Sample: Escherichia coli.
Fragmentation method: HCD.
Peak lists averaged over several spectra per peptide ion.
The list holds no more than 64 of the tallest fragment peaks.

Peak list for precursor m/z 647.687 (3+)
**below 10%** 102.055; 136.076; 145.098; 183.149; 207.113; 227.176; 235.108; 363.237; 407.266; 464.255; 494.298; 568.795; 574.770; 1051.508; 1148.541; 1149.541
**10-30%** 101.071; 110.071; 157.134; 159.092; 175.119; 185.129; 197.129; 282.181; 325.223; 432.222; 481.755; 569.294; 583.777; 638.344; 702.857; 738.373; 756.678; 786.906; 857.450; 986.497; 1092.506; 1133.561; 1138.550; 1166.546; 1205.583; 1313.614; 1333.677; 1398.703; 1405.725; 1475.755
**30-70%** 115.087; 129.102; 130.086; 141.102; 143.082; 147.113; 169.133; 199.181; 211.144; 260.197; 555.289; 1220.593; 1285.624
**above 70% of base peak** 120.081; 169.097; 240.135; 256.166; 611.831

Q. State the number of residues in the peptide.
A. 19 residues.

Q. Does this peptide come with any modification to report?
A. Yep: a sodium ion in place of a proton on the C-terminus.

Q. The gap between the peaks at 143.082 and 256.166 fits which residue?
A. Difference 113.084, in line with leucine or isoleucine (L/I) (residue mass 113.084).

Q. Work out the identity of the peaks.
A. 169.097 -> y1, 282.181 -> y2, 857.450 -> y8, 986.497 -> y9, 1133.561 -> y10, 1220.593 -> y11, 1333.677 -> y12, 702.857 -> y13^2+, 1475.755 -> y14, 738.373 -> y14^2+, 786.906 -> y15^2+, 143.082 -> b2, 256.166 -> b3, 115.087 -> a2, 240.135 -> internal PAA, 101.071 -> immonium Q, 102.055 -> immonium E, 120.081 -> immonium F

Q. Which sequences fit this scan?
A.
- AAILPAAISFEQAAASFLK with a sodium ion in place of a proton (+21.982 Da); the site is not settled	secure, 99%

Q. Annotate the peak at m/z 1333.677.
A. The peak at m/z 1333.677 is the ion y12, which here means the last 12 residues (ISFEQAAASFLK), charge 1+.

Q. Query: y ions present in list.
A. y1, y2, y8, y9, y10, y11, y12, y13, y14 and y15.

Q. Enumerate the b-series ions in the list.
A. b2 and b3.